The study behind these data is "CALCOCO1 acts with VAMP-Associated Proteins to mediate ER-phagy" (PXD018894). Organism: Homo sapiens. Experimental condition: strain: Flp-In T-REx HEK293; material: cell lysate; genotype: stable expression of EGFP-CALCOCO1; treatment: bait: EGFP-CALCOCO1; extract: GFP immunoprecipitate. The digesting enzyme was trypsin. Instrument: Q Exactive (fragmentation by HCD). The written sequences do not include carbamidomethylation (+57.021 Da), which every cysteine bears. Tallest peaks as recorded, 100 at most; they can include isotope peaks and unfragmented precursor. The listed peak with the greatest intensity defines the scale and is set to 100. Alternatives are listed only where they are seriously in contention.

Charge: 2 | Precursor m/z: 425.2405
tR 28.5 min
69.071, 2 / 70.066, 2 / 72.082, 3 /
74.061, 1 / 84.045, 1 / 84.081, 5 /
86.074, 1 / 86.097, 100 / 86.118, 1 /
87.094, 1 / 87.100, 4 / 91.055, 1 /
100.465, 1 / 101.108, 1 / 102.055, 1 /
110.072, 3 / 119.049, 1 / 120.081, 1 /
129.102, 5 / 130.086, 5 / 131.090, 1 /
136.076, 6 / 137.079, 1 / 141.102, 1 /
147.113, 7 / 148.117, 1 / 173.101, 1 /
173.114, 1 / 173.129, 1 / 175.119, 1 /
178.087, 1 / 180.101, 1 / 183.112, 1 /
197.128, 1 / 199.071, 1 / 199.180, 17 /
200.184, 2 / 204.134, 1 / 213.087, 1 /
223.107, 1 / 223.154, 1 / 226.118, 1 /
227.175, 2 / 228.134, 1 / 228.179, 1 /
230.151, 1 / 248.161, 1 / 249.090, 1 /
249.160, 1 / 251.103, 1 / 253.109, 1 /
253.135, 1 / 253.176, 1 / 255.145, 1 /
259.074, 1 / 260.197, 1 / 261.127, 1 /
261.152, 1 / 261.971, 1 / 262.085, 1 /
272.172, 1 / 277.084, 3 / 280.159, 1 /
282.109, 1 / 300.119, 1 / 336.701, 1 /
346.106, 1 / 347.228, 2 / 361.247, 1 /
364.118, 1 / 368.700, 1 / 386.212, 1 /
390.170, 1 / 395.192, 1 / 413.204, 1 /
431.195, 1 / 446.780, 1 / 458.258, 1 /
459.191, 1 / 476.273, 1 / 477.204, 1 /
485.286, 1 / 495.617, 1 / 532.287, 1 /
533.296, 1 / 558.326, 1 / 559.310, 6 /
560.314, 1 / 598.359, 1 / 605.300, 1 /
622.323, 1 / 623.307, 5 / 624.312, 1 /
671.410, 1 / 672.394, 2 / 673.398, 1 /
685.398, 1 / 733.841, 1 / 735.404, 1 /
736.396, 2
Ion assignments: 147.113 y1 +K | 260.197 y2 +I | 347.228 y3 +S | 476.273 y4 +E | 623.307 y5 +M[+15.9949] | 736.396 y6 +L | 368.700 y6²⁺ | 227.175 b2 +LL | 129.102 y1-H2O | 130.086 y1-NH3 | 458.258 y4-H2O | 559.310 y5-CH4SO | 605.300 y5-H2O | 672.394 y6-CH4SO | 336.701 y6-CH4SO²⁺ | 199.180 a2 | 249.090 M[+15.9949]E-CO internal | 259.074 M[+15.9949]E-H2O internal | 261.127 LM[+15.9949] internal | 277.084 M[+15.9949]E internal | 346.106 M[+15.9949]ES-H2O internal | 364.118 M[+15.9949]ES internal | 390.170 LM[+15.9949]E internal | 477.204 LM[+15.9949]ES internal | 84.045 imm. E-H2O | 84.081 imm. K-NH3 | 86.097 imm. L/I | 101.108 imm. K | 102.055 imm. E | 87.100 imm. L/I isotope | 131.090 y1-NH3 isotope | 148.117 y1 isotope | 200.184 a2 isotope | 228.179 b2 isotope | 560.314 y5-CH4SO isotope | 624.312 y5 isotope | 673.398 y6-CH4SO isotope
Interpretation: LLM[+15.9949]ESIK, probability 99%
Modified residues: oxidation on M3; Molecular formula: C37H68N8O12S; Calculated mass: 848.4677 Da; Precursor mass error: -1.5 ppm; Observed mass: 848.466 Da; Residues the ladder does not order: none